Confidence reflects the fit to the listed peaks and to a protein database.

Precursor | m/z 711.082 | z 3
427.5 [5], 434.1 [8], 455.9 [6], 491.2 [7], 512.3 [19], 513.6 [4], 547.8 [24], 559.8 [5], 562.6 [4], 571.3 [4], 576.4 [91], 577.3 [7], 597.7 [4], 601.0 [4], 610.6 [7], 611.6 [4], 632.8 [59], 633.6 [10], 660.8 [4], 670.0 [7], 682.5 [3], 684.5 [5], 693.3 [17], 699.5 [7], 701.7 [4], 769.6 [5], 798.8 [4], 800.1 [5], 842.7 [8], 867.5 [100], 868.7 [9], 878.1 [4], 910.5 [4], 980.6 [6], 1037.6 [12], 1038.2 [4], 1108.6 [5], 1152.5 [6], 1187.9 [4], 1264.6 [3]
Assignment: (tmt)-LAPVWGGLAGLPPIIQHY, 90%
Mods: a TMT 6/10/11-plex tag on the N-terminus; Formula: C101[13C]4H160N23[15N]O23; Calculated mass: 2130.2193 Da; Bond coverage: 5 of 17; Source protein: Transcriptional repressor TCF25 (PAPYR_4218, A0ABQ8UMW5); Protein positions: 799-816; Protein's organism: Paratrimastix pyriformis; Measured neutral mass: 2130.224 Da
Matched peaks:
427.5 [5] (?), 434.1 [8] (?), 455.9 [6] (?), 491.2 [7] (?), 512.3 [19] (b8++), 513.6 [4] (?), 547.8 [24] (b9++), 559.8 [5] (?), 562.6 [4] (?), 571.3 [4] (?), 576.4 [91] (b10++), 577.3 [7] (?), 597.7 [4] (?), 601.0 [4] (?), 610.6 [7] (?), 611.6 [4] (?), 632.8 [59] (b11++), 633.6 [10] (?), 660.8 [4] (?), 670.0 [7] (?), 682.5 [3] (?), 684.5 [5] (?), 693.3 [17] (?), 699.5 [7] (?), 701.7 [4] (?), 769.6 [5] (?), 798.8 [4] (?), 800.1 [5] (?), 842.7 [8] (?), 867.5 [100] (y7+), 868.7 [9] (?), 878.1 [4] (?), 910.5 [4] (b7+), 980.6 [6] (y8+), 1037.6 [12] (y9+), 1038.2 [4] (?), 1108.6 [5] (y10+), 1152.5 [6] (?), 1187.9 [4] (?), 1264.6 [3] (?)

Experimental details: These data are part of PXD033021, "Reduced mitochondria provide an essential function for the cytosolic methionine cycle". The sample derives from Paratrimastix pyriformis. Conditions of this sample: material: cells; tmt channels: differential centrifugation subcellular fractions (LOPIT). The digesting enzyme was trypsin. Acquisition: CID on Orbitrap Fusion. Low-resolution MS/MS; allow 0.5 m/z on fragment masses.